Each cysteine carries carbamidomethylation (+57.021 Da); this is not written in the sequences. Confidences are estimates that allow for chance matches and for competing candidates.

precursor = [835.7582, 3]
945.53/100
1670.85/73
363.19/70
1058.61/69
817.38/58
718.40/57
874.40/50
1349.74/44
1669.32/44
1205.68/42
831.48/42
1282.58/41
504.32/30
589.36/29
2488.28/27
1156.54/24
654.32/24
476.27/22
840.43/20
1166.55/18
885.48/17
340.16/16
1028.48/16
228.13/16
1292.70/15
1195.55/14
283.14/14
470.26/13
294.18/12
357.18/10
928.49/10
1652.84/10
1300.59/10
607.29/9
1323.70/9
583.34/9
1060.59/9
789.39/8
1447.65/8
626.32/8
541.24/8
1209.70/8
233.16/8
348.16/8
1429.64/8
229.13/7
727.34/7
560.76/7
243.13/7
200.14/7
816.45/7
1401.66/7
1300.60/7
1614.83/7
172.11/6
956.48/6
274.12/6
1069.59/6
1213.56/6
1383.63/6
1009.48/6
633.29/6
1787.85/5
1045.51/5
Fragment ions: {"200.14": "int(LN-28)", "228.13": "int(LN)", "243.13": "int(IE)", "283.14": "int(PGQ)", "340.16": "int(GPGQ)", "357.18": "int(NIE)", "363.19": "y3", "470.26": "int(LNIE)", "476.27": "y4", "541.24": "b6", "589.36": "y5", "607.29": "b13^2+", "626.32": "a7", "654.32": "b7", "718.40": "y6", "789.39": "a8", "816.45": "y15^2+", "817.38": "b8", "831.48": "y7", "874.40": "b9", "928.49": "y8-17", "945.53": "y8", "1028.48": "b11", "1058.61": "y9", "1156.54": "b12", "1195.55": "b13-18", "1205.68": "y10", "1213.56": "b13", "1282.58": "b14-18", "1292.70": "y11", "1300.59": "b14", "1349.74": "y12", "1429.64": "b15-18", "1447.65": "b15", "1614.83": "y15-17", "1670.85": "y16-18", "1787.85": "b18"}
Leading candidate: GTTSGHLYGPGQGSFLNIELISEK (confident, 99%)
Chemical formula: C111H173N29O37; Matched intensity: 76%; Source protein: Dihydropyrimidine dehydrogenase [NADP(+)] (NEMVEDRAFT_v1g190441, A7SJG5); Species: Nematostella vectensis; Measured neutral mass: 2504.253 Da; Order taken from the database: G1-H6, P10-G11, S22-K24

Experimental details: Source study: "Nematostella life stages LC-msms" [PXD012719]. The biological material was derived from Nematostella vectensis. Digestion: trypsin. Data acquired on Q Exactive. Multiply charged fragments may be listed at their singly charged m/z, since the data were charge-deconvoluted.